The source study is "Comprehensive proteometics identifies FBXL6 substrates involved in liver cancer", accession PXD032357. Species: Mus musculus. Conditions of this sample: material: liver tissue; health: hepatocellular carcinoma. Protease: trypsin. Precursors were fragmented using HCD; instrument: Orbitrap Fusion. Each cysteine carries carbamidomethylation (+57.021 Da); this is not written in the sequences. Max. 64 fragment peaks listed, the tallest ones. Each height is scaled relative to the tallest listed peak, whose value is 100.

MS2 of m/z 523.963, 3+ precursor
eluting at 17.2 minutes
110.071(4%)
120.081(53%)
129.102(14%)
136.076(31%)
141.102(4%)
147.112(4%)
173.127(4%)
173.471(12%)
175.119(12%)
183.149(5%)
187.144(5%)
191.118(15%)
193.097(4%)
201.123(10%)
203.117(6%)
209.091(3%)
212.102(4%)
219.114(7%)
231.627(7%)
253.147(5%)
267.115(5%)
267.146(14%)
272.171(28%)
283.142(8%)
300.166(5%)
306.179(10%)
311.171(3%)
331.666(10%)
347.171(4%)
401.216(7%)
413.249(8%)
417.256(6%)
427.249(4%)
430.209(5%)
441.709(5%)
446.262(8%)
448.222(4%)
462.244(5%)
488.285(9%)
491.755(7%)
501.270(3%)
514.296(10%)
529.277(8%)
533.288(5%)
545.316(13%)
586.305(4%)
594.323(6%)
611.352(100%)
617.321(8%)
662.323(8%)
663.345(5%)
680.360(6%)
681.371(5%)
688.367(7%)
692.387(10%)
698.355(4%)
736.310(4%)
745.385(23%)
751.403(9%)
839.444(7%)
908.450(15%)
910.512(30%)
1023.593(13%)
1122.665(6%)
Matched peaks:
ion	m/z
y1	175.119
y2	272.171
y3	401.216
y4	514.296
y5	611.352
y5(2+)	306.179
y6(2+)	427.249
y7	910.512
y8	1023.593
y9	1122.665
b2	219.114
b3	347.171
b4	448.222
y5-NH3	594.323
b4-H2O	430.209
b5-H2O	529.277
a2	191.118
int. TV-CO	173.127
int. TV	201.123
int. GK(gg)	300.166
int. IGK(gg)	413.249
imm. F	120.081
ID: FAQTVIGK(gg)PIEPR
Confidence: near certain
Intensity explained: 52%
Bonds covered: 11 of 12
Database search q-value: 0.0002
From protein: Peroxisomal bifunctional enzyme (Ehhadh, Q9DBM2)
Protein positions: 182-194